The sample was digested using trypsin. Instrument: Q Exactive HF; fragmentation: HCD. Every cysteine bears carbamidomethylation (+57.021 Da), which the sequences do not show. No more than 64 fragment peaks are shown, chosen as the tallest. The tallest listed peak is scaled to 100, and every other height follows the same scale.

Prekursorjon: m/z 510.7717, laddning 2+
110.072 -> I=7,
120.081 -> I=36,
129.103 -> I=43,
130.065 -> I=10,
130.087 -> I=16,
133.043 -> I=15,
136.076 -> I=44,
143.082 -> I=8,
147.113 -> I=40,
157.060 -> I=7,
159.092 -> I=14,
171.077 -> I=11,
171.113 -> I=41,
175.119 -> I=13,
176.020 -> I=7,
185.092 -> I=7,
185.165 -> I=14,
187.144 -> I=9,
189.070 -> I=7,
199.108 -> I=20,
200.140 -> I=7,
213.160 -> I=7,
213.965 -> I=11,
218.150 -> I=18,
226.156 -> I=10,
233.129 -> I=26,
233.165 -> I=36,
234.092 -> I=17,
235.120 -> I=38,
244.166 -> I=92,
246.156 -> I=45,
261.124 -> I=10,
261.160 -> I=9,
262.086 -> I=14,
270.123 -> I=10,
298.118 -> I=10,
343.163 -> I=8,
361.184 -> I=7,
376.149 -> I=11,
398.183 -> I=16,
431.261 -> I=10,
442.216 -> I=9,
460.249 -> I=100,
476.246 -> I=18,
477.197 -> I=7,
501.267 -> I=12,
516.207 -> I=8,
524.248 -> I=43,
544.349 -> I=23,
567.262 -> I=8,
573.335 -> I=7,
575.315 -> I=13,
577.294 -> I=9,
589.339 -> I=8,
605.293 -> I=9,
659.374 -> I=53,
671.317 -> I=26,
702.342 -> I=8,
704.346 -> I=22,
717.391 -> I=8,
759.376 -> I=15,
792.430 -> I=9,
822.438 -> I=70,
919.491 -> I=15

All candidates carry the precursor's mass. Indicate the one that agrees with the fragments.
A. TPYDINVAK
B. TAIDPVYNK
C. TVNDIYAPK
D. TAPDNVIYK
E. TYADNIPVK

A (TPYDINVAK).

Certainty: 99%
Annotation: y1-H2O = 129.103; y1-NH3 = 130.087; immonium Y = 136.076; y1 = 147.113; a2 = 171.113; b2 = 199.108; y2-H2O = 200.140; y2 = 218.150; int DIN = 343.163; int PYD = 376.149; y4 = 431.261; y8²⁺ = 460.249; b4 = 477.197; y5 = 544.349; y6 = 659.374; y7 = 822.438; y8 = 919.491